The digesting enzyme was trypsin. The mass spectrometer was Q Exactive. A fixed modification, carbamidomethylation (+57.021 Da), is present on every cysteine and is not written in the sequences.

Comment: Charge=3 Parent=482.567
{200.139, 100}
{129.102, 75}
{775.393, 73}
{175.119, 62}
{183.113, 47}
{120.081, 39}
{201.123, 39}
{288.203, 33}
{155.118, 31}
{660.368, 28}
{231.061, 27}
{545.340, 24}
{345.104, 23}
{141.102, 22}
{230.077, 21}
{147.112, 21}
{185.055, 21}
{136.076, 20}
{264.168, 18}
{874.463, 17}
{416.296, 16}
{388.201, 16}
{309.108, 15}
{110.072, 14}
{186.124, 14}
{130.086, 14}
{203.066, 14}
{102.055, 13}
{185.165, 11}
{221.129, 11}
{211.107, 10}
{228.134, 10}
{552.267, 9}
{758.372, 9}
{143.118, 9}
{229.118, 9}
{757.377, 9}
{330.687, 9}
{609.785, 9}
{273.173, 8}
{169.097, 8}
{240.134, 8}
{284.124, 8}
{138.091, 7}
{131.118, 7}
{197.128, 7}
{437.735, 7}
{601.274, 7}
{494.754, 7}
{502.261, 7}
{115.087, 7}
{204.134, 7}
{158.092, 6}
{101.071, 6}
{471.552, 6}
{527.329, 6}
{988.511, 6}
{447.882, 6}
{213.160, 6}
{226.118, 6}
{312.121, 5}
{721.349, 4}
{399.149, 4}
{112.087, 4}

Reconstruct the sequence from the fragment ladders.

For the precursor at m/z 482.567 in charge state 3+, the neutral mass is 1444.679 Da.

Stepping through the y ions from the C-terminus, beginning from water plus a proton (19.018):
y1 175.119: +156.101 = R
y2 288.203: +113.084 = L/I
y3 416.296: +128.093 = K
y4 545.340: +129.044 = E
y5 660.368: +115.028 = D
y6 775.393: +115.025 = D
y7 874.463: +99.070 = V
y8 988.511: +114.048 = N
From the last y ion to the intact peptide (MH+): 457.18 = a gap, not read here

Sequence with mass gaps: [gap 457.18]NVDDEKLR. I and L are not distinguished.

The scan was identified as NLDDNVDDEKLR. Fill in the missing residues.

- NLDD: calculated 457.181, observed 457.18
The peptide's calculated mass is 1444.679 Da.

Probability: 99%
Ions assigned: 102.055 is imm E; 112.087 is imm R-NH3; 158.092 is y1-NH3; 175.119 is y1; 200.139 is a2; 201.123 is internal LD-CO; 203.066 is internal DD-CO; 211.107 is b2-NH3; 228.134 is b2; 229.118 is internal LD; 230.077 is internal DN; 231.061 is internal DD; 264.168 is y4-H2O++; 273.173 is y4++; 288.203 is y2; 330.687 is y5++; 345.104 is internal DDN; 388.201 is y6++; 416.296 is y3; 437.735 is y7++; 494.754 is y8++; 527.329 is y4-H2O; 545.340 is y4; 552.267 is y9++; 601.274 is y10-NH3++; 609.785 is y10++; 660.368 is y5; 757.377 is y6-H2O; 758.372 is y6-NH3; 775.393 is y6; 874.463 is y7; 988.511 is y8